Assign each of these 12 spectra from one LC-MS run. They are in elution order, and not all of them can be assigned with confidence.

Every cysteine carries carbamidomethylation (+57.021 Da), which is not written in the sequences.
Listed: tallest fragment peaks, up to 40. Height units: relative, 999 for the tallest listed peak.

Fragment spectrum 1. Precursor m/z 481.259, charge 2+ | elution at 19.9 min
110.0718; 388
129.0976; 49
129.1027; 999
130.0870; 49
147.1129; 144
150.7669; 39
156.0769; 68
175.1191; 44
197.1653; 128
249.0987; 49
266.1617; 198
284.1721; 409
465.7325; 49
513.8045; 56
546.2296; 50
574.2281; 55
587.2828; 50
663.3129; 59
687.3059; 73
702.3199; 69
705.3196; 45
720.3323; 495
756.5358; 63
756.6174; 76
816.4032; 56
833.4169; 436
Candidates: no confident match

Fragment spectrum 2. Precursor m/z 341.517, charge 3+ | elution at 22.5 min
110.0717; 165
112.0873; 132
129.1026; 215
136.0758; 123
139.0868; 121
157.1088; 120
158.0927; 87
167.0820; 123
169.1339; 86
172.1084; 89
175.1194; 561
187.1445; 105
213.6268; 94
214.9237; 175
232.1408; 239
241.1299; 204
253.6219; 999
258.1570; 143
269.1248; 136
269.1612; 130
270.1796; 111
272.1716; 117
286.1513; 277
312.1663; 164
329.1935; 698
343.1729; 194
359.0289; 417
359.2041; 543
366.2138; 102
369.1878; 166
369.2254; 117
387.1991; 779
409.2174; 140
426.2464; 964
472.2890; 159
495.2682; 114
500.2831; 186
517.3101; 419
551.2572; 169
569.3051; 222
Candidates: unassigned

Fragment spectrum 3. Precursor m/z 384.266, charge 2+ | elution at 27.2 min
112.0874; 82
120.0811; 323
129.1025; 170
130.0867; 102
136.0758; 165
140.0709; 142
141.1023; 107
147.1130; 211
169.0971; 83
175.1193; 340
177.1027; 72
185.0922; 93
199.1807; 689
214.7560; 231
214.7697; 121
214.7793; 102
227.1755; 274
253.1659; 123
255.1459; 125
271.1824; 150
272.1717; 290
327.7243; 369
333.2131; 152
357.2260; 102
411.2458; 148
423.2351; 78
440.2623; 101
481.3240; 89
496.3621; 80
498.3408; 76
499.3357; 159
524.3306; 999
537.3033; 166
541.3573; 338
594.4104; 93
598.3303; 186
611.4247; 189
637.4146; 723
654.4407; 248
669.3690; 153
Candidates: not identified

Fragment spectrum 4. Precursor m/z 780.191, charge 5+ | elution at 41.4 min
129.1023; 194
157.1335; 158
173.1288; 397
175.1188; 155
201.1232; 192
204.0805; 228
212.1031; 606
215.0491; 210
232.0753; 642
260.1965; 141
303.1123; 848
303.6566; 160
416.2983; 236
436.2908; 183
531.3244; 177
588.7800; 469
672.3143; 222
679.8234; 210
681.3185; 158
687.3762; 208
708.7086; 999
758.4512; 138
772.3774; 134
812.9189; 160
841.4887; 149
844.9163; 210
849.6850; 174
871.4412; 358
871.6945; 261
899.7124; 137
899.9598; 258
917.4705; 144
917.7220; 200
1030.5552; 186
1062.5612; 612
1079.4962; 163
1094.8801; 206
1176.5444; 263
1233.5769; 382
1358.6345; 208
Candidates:
1. ACALSIEESCRPGDKVPPIKPNAGEESVM(ox)NLDKLR [uncertain, 60%]
2. none of these [uncertain, 40%]
Assigned peaks: 175.12 y1; 416.30 y3; 531.32 y4; 758.45 y6; 844.92 y15++; 1062.56 y19++; 708.71 y19+++; 232.08 b2; 303.11 b3; 841.49 y7-CH4SO; 812.92 y15-CH4SO++; 899.96 y16-H2O++; 1030.56 y19-CH4SO++; 204.08 a2; 173.13 internal-LS-CO; 201.12 internal-LS; 212.10 internal-PN; 436.29 internal-PPIK

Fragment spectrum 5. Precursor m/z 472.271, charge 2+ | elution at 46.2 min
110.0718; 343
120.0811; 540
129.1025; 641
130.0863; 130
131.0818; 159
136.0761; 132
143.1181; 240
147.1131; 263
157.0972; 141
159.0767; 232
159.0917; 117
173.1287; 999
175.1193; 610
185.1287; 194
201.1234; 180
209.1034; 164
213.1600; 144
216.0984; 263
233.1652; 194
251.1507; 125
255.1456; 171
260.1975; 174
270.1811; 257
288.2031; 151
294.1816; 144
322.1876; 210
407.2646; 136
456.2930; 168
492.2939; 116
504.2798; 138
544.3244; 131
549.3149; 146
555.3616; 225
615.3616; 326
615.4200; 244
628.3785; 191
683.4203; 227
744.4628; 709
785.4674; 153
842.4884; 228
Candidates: none found

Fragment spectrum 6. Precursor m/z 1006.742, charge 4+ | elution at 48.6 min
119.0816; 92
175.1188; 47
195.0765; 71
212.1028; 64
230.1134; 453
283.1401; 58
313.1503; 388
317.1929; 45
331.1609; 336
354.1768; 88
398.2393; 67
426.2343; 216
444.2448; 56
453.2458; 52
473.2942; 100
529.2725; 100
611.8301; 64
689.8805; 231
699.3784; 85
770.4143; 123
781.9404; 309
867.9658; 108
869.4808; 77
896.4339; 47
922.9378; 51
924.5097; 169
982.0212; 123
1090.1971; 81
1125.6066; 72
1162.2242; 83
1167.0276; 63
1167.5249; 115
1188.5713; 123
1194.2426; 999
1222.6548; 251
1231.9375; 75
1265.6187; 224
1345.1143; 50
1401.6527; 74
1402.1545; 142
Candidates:
1. TQTLPSENSEESRVESTADDLGDALPGGAAVAAVPDAARR [probable, 90%]
Assigned peaks: 175.12 y1; 473.29 y4; 689.88 y15++; 781.94 y17++; 867.97 y19++; 924.51 y20++; 982.02 y21++; 1194.24 y36+++; 1231.94 y37+++; 1265.62 y38+++; 230.11 b2; 331.16 b3; 444.24 b4; 212.10 b2-H2O; 313.15 b3-H2O; 426.23 b4-H2O; 283.14 internal-PGGA; 354.18 internal-PGGAA; 453.25 internal-PGGAAV

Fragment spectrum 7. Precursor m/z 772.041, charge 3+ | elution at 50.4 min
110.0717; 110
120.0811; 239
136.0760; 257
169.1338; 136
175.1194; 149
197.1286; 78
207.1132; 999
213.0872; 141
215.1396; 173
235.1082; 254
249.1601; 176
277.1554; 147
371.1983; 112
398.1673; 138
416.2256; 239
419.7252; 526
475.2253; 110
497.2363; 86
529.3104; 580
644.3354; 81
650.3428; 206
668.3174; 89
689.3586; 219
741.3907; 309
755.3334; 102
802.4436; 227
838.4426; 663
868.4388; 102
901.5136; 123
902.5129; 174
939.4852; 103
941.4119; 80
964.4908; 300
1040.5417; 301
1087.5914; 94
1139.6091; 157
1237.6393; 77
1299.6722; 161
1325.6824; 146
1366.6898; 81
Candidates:
1. SFSTGSDLGHWVTTPPDIPGSR [secure, 99%]
Assigned peaks: 175.12 y1; 416.23 y4; 529.31 y5; 644.34 y6; 741.39 y7; 371.20 y7++; 838.44 y8; 419.73 y8++; 939.49 y9; 1040.54 y10; 1139.61 y11; 1325.68 y12; 235.11 b2; 207.11 a2; 213.09 internal-PD; 110.07 immonium H; 120.08 immonium F

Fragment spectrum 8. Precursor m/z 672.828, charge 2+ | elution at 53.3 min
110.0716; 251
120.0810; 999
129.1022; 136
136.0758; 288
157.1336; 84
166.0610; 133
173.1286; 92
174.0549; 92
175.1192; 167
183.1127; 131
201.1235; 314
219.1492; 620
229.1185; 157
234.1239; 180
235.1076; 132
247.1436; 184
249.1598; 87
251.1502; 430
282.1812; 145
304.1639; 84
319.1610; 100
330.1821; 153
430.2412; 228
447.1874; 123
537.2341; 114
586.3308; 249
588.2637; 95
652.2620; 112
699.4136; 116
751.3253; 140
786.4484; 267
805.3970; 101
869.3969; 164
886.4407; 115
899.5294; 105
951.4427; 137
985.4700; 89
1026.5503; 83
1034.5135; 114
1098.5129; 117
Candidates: unidentified

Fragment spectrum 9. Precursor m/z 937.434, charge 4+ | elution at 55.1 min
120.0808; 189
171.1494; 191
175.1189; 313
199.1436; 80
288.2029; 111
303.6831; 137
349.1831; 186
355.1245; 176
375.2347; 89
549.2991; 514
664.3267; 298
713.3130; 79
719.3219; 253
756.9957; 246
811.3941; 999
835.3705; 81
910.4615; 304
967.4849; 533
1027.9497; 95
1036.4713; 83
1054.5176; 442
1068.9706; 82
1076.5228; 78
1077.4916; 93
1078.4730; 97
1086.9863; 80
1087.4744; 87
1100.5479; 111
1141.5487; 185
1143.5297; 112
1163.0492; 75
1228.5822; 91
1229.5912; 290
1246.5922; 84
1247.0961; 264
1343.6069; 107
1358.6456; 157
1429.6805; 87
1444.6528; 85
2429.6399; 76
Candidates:
1. QNEIAM(ox)FPHEVNHFFSGSTITDSSSGVFDSISSR [probable, 90%]
Assigned peaks: 175.12 y1; 349.18 y3; 549.30 y5; 664.33 y6; 811.39 y7; 910.46 y8; 967.48 y9; 1054.52 y10; 1141.55 y11; 1228.58 y12; 1343.61 y13; 1444.65 y14; 355.12 b3-NH3; 120.08 immonium F

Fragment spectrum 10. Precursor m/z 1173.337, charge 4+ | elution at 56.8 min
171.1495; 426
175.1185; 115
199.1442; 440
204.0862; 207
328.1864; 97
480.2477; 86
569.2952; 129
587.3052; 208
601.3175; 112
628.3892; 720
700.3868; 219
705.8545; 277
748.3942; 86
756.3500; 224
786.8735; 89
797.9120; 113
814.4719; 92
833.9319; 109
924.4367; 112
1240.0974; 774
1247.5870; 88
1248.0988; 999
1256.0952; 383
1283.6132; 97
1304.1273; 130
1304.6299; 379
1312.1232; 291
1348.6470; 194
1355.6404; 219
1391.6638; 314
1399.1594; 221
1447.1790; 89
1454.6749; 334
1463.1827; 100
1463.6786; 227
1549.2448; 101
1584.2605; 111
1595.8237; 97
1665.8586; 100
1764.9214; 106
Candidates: unknown

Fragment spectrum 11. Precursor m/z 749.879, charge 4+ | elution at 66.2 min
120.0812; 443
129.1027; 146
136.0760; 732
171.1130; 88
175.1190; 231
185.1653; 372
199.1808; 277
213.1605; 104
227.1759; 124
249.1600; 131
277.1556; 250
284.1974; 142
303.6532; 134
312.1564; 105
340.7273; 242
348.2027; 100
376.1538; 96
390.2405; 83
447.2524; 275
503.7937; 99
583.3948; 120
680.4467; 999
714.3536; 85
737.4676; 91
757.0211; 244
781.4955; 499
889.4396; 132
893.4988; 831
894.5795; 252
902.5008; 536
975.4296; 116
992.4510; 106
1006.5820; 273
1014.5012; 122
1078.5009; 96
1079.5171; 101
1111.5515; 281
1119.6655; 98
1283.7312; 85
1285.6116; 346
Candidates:
1. GPLM(ox)VNSNYYAM(ox)DLLYILPTHIQAAR [uncertain, 60%]
2. none of these [uncertain, 40%]
Assigned peaks: 175.12 y1; 348.20 y6++; 893.50 y8; 447.25 y8++; 1006.58 y9; 503.79 y9++; 1119.67 y10; 992.45 b9; 975.43 b9-NH3; 376.15 internal-M(ox)DL; 390.24 internal-LLY; 136.08 immonium Y

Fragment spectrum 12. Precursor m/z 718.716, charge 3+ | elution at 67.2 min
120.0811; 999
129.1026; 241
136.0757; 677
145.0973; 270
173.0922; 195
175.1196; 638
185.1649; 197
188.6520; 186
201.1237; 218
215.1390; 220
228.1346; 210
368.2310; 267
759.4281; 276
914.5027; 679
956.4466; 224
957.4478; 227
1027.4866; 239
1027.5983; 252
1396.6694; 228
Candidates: no peptide assigned

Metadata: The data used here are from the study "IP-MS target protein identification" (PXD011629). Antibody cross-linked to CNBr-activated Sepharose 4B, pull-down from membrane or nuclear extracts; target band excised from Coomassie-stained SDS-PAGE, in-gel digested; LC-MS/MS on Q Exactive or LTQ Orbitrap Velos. Conditions of this sample: material: SDS-PAGE gel band of immunoprecipitate; treatment: immunoprecipitation with monoclonal antibody; extract: antibody pull-down, in-gel digest. The peptides result from digestion with trypsin. Fragmentation: HCD.